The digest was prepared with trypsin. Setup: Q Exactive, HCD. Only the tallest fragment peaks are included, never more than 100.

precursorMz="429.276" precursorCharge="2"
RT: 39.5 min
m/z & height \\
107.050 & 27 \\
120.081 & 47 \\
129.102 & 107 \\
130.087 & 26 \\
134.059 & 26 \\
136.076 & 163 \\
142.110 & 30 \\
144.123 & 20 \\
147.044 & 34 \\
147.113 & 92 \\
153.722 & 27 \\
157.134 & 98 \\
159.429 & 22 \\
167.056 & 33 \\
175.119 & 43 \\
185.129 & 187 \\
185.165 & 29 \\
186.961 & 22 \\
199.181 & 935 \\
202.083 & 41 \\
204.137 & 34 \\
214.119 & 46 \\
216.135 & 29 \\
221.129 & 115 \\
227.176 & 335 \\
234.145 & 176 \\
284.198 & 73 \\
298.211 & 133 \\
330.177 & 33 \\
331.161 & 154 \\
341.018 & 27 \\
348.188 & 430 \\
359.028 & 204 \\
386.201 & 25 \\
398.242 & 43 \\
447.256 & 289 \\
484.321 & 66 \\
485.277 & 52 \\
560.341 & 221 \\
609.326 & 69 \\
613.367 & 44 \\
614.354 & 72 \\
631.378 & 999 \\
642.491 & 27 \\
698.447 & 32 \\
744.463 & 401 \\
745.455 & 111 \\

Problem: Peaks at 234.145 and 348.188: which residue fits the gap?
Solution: Measured gap 114.043 versus residue mass 114.043: a match to asparagine (N).

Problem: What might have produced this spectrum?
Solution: ILALVNSK
Certainty: confident
Competing matches: n/a

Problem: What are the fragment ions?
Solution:
ion	m/z
y1-H2O	129.10
y1-NH3	130.09
y1	147.11
int(LA-CO)	157.13
int(LA)	185.13
a2	199.18
int(NS)	202.08
int(VN)	214.12
y2-H2O	216.14
b2	227.18
y2	234.15
int(ALV)	284.20
b3	298.21
y3-H2O	330.18
y3-NH3	331.16
y3	348.19
int(ALVN)	398.24
y4	447.26
y5	560.34
y6-H2O	613.37
y6-NH3	614.35
y6	631.38
y7	744.46

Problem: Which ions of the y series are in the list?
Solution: y1, y2, y3, y4, y5, y6 and y7.

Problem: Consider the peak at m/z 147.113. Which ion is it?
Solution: The signal at m/z 147.113 is annotated y1: the last residue (K), charge 1+.